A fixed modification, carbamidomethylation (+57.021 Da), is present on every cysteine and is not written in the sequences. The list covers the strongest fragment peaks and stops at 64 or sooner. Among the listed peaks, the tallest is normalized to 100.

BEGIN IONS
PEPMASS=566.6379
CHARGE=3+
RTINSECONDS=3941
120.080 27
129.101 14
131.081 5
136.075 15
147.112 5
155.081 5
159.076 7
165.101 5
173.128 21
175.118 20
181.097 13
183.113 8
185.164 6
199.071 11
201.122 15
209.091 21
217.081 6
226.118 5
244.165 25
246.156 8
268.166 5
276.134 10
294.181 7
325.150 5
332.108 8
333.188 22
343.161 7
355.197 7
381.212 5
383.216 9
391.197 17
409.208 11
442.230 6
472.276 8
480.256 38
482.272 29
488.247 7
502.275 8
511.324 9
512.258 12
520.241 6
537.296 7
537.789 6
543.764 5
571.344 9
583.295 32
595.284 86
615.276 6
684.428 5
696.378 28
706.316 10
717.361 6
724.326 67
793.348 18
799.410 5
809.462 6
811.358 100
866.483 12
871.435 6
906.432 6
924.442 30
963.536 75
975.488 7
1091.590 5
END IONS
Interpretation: TGTTVFQPGLLAEAHR
Match probability: 99%
Modified residues: none; Elemental formula: C75H120N22O23; Error: +1.3 ppm; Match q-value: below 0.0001; Protein: Magnesium-chelatase subunit ChlD, chloroplastic (CHLD, O22437); Protein's organism: Pisum sativum; Measured neutral mass: 1696.892 Da
Fragment assignments: 120.080 immonium F | 131.081 a2 | 159.076 b2 | 175.118 y1 | 268.166 PGL internal | 343.161 b4-H2O | 383.216 y3 | 442.230 b5-H2O | 482.272 y9++ | 512.258 y4 | 537.296 y10-H2O++ | 537.789 y10-NH3++ | 583.295 y5 | 696.378 y6 | 717.361 b7-H2O | 809.462 y7 | 866.483 y8 | 871.435 b9-H2O | 963.536 y9 | 1091.590 y10

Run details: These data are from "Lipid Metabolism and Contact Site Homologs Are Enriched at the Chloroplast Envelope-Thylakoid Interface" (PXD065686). The sample under study is from Lathyrus oleraceus. Sample conditions: material: chloroplast membrane fraction; extract: sucrose gradient membrane fraction, in-gel tryptic digest. Digestion was done with trypsin. Which instrument? Orbitrap Eclipse.